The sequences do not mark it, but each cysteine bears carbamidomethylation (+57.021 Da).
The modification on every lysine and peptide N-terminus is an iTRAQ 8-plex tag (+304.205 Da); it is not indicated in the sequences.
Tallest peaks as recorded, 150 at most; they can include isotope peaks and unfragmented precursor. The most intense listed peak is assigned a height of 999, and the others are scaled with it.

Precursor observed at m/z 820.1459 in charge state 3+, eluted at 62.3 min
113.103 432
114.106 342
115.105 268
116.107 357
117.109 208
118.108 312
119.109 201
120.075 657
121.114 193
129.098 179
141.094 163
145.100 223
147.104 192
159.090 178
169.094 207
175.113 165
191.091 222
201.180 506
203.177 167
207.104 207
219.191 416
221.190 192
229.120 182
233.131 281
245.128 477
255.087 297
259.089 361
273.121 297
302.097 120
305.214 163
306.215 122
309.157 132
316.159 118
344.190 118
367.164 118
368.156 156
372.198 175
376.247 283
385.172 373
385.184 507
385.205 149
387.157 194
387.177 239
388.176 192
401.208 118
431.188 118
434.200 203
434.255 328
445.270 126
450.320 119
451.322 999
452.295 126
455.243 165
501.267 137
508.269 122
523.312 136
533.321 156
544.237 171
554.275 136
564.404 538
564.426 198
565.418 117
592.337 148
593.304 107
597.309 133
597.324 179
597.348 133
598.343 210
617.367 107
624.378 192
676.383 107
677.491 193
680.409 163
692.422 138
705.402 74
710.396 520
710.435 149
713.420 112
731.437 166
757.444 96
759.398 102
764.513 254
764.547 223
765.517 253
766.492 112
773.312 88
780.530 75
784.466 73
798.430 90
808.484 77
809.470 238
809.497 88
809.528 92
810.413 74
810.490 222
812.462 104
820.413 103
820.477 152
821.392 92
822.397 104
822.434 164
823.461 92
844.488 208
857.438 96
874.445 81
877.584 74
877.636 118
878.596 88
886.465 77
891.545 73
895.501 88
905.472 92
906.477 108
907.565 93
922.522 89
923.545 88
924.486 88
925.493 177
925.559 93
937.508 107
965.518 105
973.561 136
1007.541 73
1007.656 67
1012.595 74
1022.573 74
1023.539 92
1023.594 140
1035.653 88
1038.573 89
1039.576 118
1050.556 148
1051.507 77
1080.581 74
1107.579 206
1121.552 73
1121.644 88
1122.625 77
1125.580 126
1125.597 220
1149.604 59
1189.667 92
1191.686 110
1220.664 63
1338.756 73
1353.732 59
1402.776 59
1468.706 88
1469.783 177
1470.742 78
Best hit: EYLVDNSLDDLISILK (secure, 99%)
Modifications: only the fixed ones
Molecular formula: C97[13C]14H184N24[15N]2O35
Monoisotopic mass: 2457.3828 Da
Precursor error: +13.4 ppm
Intensity explained: 26%
From protein: W2 domain-containing protein (Ahy_A09g043915, A0A445BJG7)
Location: 191-206
Species: Arachis hypogaea
Fragment annotation: 113.103: reporter ion; 114.106: reporter ion; 115.105: reporter ion; 116.107: reporter ion; 117.109: reporter ion; 118.108: reporter ion; 119.109: reporter ion; 121.114: reporter ion; 305.214: whole tag; 434.255: b1+; 451.322: y1+; 564.404: y2+; 597.324: b2+; 677.491: y3+; 710.396: b3+; 764.513: y4+; 765.517: y4+ isotope; 809.470: b4+; 906.477: b5-H2O+; 924.486: b5+; 1107.579: b7-H2O+; 1125.580: b7+; 1220.664: b8-H2O+; 1468.706: b10+

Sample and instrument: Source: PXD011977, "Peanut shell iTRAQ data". Material from Arachis hypogaea was analysed. The sample: run type: fraction series; material: shell; extract: high-pH reversed-phase peptide fraction; itraq channels: mixed treatment conditions. Proteins were proteolysed with trypsin. Data were collected on TripleTOF 5600.